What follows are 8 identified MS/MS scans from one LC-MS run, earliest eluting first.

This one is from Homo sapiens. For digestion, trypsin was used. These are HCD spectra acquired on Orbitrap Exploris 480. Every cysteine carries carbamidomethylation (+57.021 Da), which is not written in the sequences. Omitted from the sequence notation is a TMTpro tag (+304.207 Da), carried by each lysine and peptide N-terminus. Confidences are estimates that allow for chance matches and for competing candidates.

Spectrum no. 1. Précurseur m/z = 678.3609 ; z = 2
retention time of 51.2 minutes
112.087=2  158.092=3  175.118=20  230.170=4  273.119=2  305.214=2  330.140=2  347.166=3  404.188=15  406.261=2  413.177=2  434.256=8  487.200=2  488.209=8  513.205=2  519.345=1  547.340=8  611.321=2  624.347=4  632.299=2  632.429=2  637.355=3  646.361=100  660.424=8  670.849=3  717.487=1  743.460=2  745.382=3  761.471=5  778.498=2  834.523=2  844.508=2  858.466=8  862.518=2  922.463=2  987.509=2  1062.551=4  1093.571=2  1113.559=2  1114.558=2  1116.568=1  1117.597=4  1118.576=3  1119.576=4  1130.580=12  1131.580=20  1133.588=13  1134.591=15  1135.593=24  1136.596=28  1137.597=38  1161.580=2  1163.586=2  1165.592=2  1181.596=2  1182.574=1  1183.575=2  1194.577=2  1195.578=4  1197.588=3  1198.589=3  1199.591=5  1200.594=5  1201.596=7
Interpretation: ELLTTM[Oxidation]GDR
Certainty: very strong
Not ruled out: nothing close
Mods: oxidation on M6
Bonds covered: 7 of 8
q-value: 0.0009
Precursor neutral mass: 1354.707 Da
Fragment annotation: 175.118 [y1] | 347.166 [y3] | 922.463 [y8] | 434.256 [b1] | 547.340 [b2] | 660.424 [b3] | 761.471 [b4] | 862.518 [b5] | 1181.596 [b8] | 158.092 [y1-NH3] | 273.119 [y2-NH3] | 330.140 [y3-NH3] | 632.299 [y6-CH4SO] | 745.382 [y7-CH4SO] | 858.466 [y8-CH4SO] | 743.460 [b4-H2O] | 844.508 [b5-H2O] | 1117.597 [b8-CH4SO] | 1163.586 [b8-H2O] | 406.261 [a1] | 519.345 [a2] | 632.429 [a3] | 834.523 [a5] | 646.361 [precursor-CH4SO++] | 112.087 [Imm-R-NH3] | 305.214 [intact tag]

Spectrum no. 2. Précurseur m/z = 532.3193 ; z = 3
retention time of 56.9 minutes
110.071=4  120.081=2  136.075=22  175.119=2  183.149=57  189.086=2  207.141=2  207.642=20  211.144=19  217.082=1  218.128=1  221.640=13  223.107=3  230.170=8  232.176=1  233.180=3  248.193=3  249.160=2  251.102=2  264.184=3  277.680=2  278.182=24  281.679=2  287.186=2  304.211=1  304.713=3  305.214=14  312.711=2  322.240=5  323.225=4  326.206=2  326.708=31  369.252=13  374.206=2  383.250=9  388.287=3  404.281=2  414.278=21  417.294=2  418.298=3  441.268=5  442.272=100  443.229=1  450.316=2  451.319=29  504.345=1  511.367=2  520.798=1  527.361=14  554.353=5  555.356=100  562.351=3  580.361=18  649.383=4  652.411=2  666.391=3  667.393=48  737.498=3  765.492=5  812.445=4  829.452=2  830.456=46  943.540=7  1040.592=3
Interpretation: HLPIYSEK
Certainty: very strong
Not ruled out: nothing close
Mods: only the fixed ones
Bonds covered: 7 of 7
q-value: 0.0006
Protein match: Myosin-11 (MYH11, P35749)
Precursor neutral mass: 1593.936 Da
Fragment annotation: 451.319 [y1] | 580.361 [y2] | 667.393 [y3] | 830.456 [y4] | 943.540 [y5] | 1040.592 [y6] | 520.798 [y6++] | 442.272 [b1] | 221.640 [b1++] | 555.356 [b2] | 278.182 [b2++] | 652.411 [b3] | 326.708 [b3++] | 765.492 [b4] | 383.250 [b4++] | 562.351 [y2-H2O] | 281.679 [y2-H2O++] | 649.383 [y3-H2O] | 812.445 [y4-H2O] | 414.278 [a1] | 527.361 [a2] | 737.498 [a4] | 183.149 [internal-LP-CO] | 189.086 [internal-SE-CO] | 211.144 [internal-LP] | 217.082 [internal-SE] | 223.107 [internal-YS-CO] | 251.102 [internal-YS] | 374.206 [internal-PIY] | 110.071 [Imm-H] | 136.075 [Imm-Y] | 305.214 [intact tag]

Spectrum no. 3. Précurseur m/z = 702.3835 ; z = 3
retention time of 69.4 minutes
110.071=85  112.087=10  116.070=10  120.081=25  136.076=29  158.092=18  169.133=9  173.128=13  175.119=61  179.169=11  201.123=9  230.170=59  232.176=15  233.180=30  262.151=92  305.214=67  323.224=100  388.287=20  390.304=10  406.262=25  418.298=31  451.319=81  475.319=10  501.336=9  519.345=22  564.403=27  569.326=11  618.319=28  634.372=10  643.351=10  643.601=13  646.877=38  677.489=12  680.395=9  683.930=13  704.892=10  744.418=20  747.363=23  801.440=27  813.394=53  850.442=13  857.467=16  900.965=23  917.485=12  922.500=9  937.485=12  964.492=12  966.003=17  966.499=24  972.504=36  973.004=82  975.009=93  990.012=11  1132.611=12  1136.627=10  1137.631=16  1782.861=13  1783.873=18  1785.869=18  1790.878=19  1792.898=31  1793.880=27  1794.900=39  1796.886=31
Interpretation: TYEDIKENLESR
Certainty: very strong
Not ruled out: nothing close
Mods: only the fixed ones
Bonds covered: 8 of 11
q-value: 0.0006
Protein match: 3-mercaptopyruvate sulfurtransferase (MPST, P25325)
Precursor neutral mass: 2104.129 Da
Fragment annotation: 175.119 [y1] | 262.151 [y2] | 618.319 [y5] | 747.363 [y6] | 646.877 [y8++] | 850.442 [y11++] | 406.262 [b1] | 569.326 [b2] | 813.394 [b4] | 744.418 [b7++] | 801.440 [b8++] | 922.500 [b10++] | 158.092 [y1-NH3] | 112.087 [Imm-R-NH3] | 136.076 [Imm-Y] | 305.214 [intact tag]

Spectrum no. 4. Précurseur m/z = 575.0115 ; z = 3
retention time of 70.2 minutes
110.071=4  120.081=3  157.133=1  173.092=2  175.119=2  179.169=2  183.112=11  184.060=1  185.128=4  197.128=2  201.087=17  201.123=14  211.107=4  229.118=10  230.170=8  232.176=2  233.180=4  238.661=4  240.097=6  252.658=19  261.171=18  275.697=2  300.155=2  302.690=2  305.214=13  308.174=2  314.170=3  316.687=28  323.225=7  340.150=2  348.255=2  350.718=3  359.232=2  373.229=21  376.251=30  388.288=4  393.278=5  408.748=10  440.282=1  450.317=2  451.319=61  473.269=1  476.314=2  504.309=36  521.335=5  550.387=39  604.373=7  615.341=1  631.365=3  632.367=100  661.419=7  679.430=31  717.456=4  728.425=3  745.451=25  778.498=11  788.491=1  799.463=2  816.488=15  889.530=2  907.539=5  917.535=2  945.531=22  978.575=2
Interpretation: AQQLAEVEVK
Certainty: very strong
Not ruled out: nothing close
Mods: only the fixed ones
Bonds covered: 9 of 9
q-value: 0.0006
Protein match: Major vault protein (MVP, Q14764)
Precursor neutral mass: 1722.013 Da
Fragment annotation: 451.319 [y1] | 550.387 [y2] | 275.697 [y2++] | 679.430 [y3] | 778.498 [y4] | 907.539 [y5] | 978.575 [y6] | 376.251 [b1] | 504.309 [b2] | 632.367 [b3] | 745.451 [b4] | 816.488 [b5] | 945.531 [b6] | 661.419 [y3-H2O] | 889.530 [y5-H2O] | 615.341 [b3-NH3] | 728.425 [b4-NH3] | 799.463 [b5-NH3] | 348.255 [a1] | 476.314 [a2] | 604.373 [a3] | 717.456 [a4] | 788.491 [a5] | 917.535 [a6] | 157.133 [internal-LA-CO] | 173.092 [internal-AE-CO] | 185.128 [internal-LA] | 201.087 [internal-AE] | 201.123 [internal-EV-CO] | 211.107 [internal-EV-H2O] | 229.118 [internal-EV] | 300.155 [internal-AEV] | 314.170 [internal-LAE] | 305.214 [intact tag]

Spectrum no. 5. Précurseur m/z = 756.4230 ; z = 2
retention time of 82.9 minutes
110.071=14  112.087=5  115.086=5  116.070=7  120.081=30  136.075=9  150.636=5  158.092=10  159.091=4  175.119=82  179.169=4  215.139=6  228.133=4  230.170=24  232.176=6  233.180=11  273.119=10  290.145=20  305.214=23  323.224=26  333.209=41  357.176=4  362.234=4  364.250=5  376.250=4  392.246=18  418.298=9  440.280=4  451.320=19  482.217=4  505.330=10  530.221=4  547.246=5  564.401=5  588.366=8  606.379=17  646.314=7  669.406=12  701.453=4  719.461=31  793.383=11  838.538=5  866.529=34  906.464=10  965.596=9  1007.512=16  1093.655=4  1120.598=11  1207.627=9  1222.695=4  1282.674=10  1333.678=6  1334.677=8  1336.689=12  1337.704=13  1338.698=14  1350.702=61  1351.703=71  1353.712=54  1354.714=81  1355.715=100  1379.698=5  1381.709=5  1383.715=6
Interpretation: SITLFVQEDR
Certainty: very strong
Not ruled out: nothing close
Mods: only the fixed ones
Bonds covered: 9 of 9
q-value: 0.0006
Protein match: Thrombospondin-1 (THBS1, P07996)
Precursor neutral mass: 1510.831 Da
Fragment annotation: 175.119 [y1] | 290.145 [y2] | 547.246 [y4] | 646.314 [y5] | 793.383 [y6] | 906.464 [y7] | 1007.512 [y8] | 1120.598 [y9] | 392.246 [b1] | 505.330 [b2] | 606.379 [b3] | 719.461 [b4] | 866.529 [b5] | 965.596 [b6] | 1093.655 [b7] | 1222.695 [b8] | 158.092 [y1-NH3] | 273.119 [y2-NH3] | 530.221 [y4-NH3] | 588.366 [b3-H2O] | 701.453 [b4-H2O] | 364.250 [a1] | 838.538 [a5] | 357.176 [internal-VQE] | 112.087 [Imm-R-NH3] | 120.081 [Imm-F] | 305.214 [intact tag]

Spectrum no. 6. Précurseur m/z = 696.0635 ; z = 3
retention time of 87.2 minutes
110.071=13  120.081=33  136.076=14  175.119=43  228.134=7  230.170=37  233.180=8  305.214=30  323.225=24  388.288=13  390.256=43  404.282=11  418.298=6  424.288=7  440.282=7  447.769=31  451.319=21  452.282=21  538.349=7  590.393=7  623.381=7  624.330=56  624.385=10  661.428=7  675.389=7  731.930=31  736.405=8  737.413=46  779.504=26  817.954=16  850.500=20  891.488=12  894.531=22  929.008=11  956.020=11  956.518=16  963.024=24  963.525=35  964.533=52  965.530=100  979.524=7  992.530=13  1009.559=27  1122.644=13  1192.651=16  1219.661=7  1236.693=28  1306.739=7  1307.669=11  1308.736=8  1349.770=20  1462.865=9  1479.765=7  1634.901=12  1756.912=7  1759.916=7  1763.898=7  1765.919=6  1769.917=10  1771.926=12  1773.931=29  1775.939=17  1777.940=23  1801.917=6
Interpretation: FGDLLNIDDTAKR
Certainty: very strong
Not ruled out: nothing close
Mods: only the fixed ones
Bonds covered: 10 of 12
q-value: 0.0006
Protein match: Sorbin and SH3 domain-containing protein 1 (SORBS1, Q9BX66)
Precursor neutral mass: 2085.169 Da
Fragment annotation: 175.119 [y1] | 779.504 [y4] | 390.256 [y4++] | 894.531 [y5] | 447.769 [y5++] | 1009.559 [y6] | 1122.644 [y7] | 1236.693 [y8] | 1349.770 [y9] | 675.389 [y9++] | 1462.865 [y10] | 731.930 [y10++] | 1634.901 [y12] | 817.954 [y12++] | 452.282 [b1] | 624.330 [b3] | 737.413 [b4] | 850.500 [b5] | 964.533 [b6] | 1192.651 [b8] | 1307.669 [b9] | 1479.765 [b11] | 590.393 [y2-NH3] | 661.428 [y3-NH3] | 992.530 [y6-NH3] | 1219.661 [y8-NH3] | 424.288 [a1] | 228.134 [internal-LN] | 120.081 [Imm-F] | 305.214 [intact tag]

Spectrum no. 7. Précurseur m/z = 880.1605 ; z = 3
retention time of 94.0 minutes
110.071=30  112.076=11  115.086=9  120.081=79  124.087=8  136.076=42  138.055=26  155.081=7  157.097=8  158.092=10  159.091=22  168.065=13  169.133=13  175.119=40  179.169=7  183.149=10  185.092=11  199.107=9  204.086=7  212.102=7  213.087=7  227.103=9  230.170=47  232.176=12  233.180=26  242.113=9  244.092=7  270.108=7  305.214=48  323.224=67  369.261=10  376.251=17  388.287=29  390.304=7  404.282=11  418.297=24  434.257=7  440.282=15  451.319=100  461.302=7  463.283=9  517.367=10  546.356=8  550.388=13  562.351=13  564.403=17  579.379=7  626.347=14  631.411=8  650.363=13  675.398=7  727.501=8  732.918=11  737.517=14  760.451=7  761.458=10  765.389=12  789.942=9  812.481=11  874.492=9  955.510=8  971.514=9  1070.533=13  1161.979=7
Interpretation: KPELWSDNFTDFVK
Certainty: very strong
Not ruled out: nothing close
Mods: only the fixed ones
Bonds covered: 7 of 13
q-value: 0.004
Protein match: Serine/threonine-protein kinase 4 (STK4, Q13043)
Precursor neutral mass: 2637.460 Da
Fragment annotation: 451.319 [y1] | 550.388 [y2] | 812.481 [y4] | 737.517 [b1] | 369.261 [b1++] | 732.918 [b7++] | 789.942 [b8++] | 971.514 [b11++] | 874.492 [precursor-NH3+++] | 120.081 [Imm-F] | 159.091 [Imm-W] | 305.214 [intact tag]

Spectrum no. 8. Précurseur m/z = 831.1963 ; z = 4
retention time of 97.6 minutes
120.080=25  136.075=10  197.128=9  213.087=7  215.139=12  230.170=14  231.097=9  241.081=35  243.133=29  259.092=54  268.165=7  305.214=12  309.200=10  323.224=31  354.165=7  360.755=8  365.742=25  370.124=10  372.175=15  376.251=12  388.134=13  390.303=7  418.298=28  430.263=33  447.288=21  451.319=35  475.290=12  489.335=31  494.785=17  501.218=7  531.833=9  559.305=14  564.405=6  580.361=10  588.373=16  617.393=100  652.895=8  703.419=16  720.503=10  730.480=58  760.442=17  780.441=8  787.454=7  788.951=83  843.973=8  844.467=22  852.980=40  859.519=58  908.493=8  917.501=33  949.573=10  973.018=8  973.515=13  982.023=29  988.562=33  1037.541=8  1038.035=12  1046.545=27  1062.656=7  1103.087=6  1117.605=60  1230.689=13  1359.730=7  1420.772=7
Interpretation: IAQLEEELEEEQGNTELINDRLK
Certainty: very strong
Not ruled out: nothing close
Mods: only the fixed ones
Bonds covered: 21 of 22
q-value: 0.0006
Protein match: Myosin-9 (MYH9, P35579)
Precursor neutral mass: 3320.756 Da
Fragment annotation: 451.319 [y1] | 564.405 [y2] | 720.503 [y3] | 360.755 [y3++] | 949.573 [y5] | 475.290 [y5++] | 1062.656 [y6] | 531.833 [y6++] | 588.373 [y7++] | 652.895 [y8++] | 703.419 [y9++] | 760.442 [y10++] | 788.951 [y11++] | 852.980 [y12++] | 917.501 [y13++] | 982.023 [y14++] | 1046.545 [y15++] | 1103.087 [y16++] | 418.298 [b1] | 489.335 [b2] | 617.393 [b3] | 730.480 [b4] | 859.519 [b5] | 988.562 [b6] | 1117.605 [b7] | 1230.689 [b8] | 1359.730 [b9] | 780.441 [y11-NH3++] | 843.973 [y12-H2O++] | 844.467 [y12-NH3++] | 908.493 [y13-H2O++] | 973.018 [y14-H2O++] | 973.515 [y14-NH3++] | 1037.541 [y15-H2O++] | 1038.035 [y15-NH3++] | 390.303 [a1] | 213.087 [internal-TE-H2O] | 215.139 [internal-LE-CO] | 231.097 [internal-TE] | 241.081 [internal-EE-H2O] | 243.133 [internal-LE] | 259.092 [internal-EE] | 354.165 [internal-LEE-H2O] | 370.124 [internal-EEE-H2O] | 372.175 [internal-LEE] | 388.134 [internal-EEE] | 501.218 [internal-LEEE] | 305.214 [intact tag]